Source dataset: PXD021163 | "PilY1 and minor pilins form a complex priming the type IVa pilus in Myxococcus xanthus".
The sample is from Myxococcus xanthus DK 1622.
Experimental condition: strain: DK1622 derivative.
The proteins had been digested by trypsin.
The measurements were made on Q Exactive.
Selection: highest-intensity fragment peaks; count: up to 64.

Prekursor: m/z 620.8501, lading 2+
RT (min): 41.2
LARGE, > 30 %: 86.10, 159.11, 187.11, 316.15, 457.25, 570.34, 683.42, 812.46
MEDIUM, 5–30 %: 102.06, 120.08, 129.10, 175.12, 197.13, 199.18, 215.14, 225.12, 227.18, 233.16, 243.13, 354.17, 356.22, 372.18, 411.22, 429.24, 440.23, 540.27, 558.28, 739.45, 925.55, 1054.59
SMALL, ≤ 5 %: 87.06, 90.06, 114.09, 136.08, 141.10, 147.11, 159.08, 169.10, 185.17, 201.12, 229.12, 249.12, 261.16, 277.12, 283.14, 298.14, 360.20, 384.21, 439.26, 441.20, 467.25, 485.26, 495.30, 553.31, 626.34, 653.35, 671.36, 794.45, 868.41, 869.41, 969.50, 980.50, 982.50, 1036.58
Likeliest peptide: SVELELLPGQR - high, 99%
Calculated mass: 1239.6823 Da
Precursor error: +2.7 ppm
Explained intensity: 88%
Bonds covered: 8 of 10
From protein: DNA-directed RNA polymerase subunit beta (rpoB, Q1D7U3)
Order taken from the database: S1-V2, G9-Q10
Ions assigned: 457.25 is y4, 159.11 is a2, 187.11 is b2, 86.10 is imm. L/I, 812.46 is y7, 683.42 is y6, 316.15 is b3, 570.34 is y5, 925.55 is y8, 1054.59 is y9, 243.13 is int(EL), 440.23 is y4-17, 215.14 is int(EL-28), 175.12 is y1, 199.18 is int(LL-28), 102.06 is imm. E, 354.17 is int(ELE-18), 372.18 is int(ELE), 558.28 is b5, 225.12 is int(EL-18), 429.24 is b4, 227.18 is int(LL), 540.27 is b5-18, 356.22 is int(LEL), 411.22 is b4-18, 298.14 is b3-18, 360.20 is y3, 283.14 is int(PGQ), 1036.58 is y9-18, 485.26 is int(ELEL), 229.12 is int(VE), 653.35 is b6-18, 794.45 is y7-18, 169.10 is b2-18, 201.12 is int(VE-28), 671.36 is b6, 553.31 is y5-17